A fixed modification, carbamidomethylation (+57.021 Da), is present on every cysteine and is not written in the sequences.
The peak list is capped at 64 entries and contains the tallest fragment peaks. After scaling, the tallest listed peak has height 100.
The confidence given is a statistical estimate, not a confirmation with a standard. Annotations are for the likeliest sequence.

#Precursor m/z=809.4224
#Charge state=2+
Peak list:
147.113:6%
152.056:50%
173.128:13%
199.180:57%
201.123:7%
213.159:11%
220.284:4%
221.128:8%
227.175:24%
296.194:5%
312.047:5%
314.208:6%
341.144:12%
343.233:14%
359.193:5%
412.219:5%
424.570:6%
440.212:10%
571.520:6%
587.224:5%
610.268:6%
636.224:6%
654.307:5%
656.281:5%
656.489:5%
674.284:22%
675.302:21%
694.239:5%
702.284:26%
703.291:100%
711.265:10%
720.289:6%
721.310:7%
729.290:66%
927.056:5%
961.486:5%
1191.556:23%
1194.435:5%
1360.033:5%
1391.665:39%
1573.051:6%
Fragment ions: y1+ 147.113 | a2+ 199.180 | b2+ 227.175 | b3-H2O+ 296.194 | b3+ 314.208 | y3+ 343.233 | int EVNP 440.212 | y10+ 1191.556 | y12+ 1391.665
Ranked matches:
1. ILSLDDFEEVNPVK	90%
Chemical formula: C73H116N16O25 | Precursor mass error: +0.3 ppm | Explained intensity: 29% | Bond coverage: 5 of 13 | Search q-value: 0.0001 | Observed mass: 1616.830 Da

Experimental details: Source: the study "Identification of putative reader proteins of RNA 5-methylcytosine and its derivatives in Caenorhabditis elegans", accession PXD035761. Source species: Caenorhabditis elegans. Sample conditions: material: whole worm lysate, RNA bait pulldown; time: gravid adult; medium: NGM plates with E. coli HB101. The digesting enzyme was trypsin. Instrument | Q Exactive. Fragment m/z values are singly charged equivalents where a charge could be assigned, and as recorded otherwise.